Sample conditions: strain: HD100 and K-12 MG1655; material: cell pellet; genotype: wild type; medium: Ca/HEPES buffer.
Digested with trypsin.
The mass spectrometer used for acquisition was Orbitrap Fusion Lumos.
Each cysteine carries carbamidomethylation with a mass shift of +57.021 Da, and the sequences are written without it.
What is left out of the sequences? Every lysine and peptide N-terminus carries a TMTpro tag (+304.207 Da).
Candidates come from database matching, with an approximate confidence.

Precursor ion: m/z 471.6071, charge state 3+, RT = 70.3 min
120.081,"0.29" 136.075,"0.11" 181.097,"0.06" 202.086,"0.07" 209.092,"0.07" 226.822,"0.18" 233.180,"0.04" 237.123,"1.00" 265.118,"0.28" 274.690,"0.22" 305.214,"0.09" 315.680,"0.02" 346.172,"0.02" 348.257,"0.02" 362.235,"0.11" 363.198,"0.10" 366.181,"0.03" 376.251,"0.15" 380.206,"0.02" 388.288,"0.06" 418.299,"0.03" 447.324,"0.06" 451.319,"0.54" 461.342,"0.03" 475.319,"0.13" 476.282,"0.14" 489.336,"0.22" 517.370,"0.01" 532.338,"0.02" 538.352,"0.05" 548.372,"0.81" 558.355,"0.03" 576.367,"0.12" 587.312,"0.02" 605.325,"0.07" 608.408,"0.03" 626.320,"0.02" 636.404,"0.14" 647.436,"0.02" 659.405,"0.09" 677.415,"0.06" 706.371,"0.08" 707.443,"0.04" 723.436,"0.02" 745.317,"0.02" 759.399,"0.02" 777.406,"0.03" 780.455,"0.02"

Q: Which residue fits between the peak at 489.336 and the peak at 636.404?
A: A gap of 147.068 fits phenylalanine (F), residue mass 147.068.

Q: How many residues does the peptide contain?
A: A total of 10 residues.

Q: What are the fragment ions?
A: 120.08 -> imm(F), 489.34 -> b2, 376.25 -> b1, 636.40 -> b3, 476.28 -> y4, 363.20 -> y3, 305.21 -> whole tag, 706.37 -> y6, 605.33 -> y5, 707.44 -> b4, 608.41 -> a3, 461.34 -> a2, 777.41 -> y7, 587.31 -> y5-H2O, 346.17 -> y3-NH3, 348.26 -> a1, 759.40 -> y7-H2O, 380.21 -> y7-H2O++

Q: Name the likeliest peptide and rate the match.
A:
#1 ALFATEITSR	99%

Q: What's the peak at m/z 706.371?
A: It is y6 at m/z 706.371: the last 6 residues (TEITSR), charge 1+.

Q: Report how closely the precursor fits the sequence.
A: The error is -0.1 ppm, given a calculated m/z of 471.6071.